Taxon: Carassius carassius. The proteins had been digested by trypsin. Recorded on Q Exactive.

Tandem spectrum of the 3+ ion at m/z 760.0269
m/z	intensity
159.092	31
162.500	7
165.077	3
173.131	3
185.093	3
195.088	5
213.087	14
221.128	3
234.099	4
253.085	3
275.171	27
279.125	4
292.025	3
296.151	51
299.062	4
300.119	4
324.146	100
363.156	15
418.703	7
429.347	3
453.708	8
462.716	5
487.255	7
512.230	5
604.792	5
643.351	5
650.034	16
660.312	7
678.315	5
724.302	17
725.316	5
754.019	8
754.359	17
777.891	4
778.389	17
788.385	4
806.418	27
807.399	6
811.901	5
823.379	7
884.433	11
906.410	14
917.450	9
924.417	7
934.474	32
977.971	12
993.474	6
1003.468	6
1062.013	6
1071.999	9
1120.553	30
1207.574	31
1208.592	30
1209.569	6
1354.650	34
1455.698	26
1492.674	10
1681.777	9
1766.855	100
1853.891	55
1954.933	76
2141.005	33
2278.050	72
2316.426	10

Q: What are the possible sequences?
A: HWTSPDVTFSWQYRPDGAK - 0.99

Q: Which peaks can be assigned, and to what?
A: 275.171: y3, 487.255: y5, 643.351: y6, 806.418: y7, 934.474: y8, 1120.553: y9, 1207.574: y10, 1354.650: y11, 1455.698: y12, 777.891: y13^2, 1766.855: y15, 1853.891: y16, 1954.933: y17, 977.971: y17^2, 2141.005: y18, 324.146: b2, 512.230: b4, 724.302: b6, 823.379: b7, 924.417: b8, 462.716: b8^2, 917.450: y8-NH3, 1062.013: y18-H2O^2, 906.410: b8-H2O, 453.708: b8-H2O^2, 296.151: a2, 754.019: p-H2O^3, 754.359: p-NH3^3, 185.093: internal SP, 213.087: internal PD, 300.119: internal SPD, 159.092: imm W

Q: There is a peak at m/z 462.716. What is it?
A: At m/z 462.716 the ion is b8^2, which denotes the first 8 residues (HWTSPDVT), charge 2+.

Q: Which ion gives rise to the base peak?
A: m/z 324.146 is labelled b2, which refers to the first 2 residues (HW), charge 1+.

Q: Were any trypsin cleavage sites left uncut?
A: Missed sites: 0.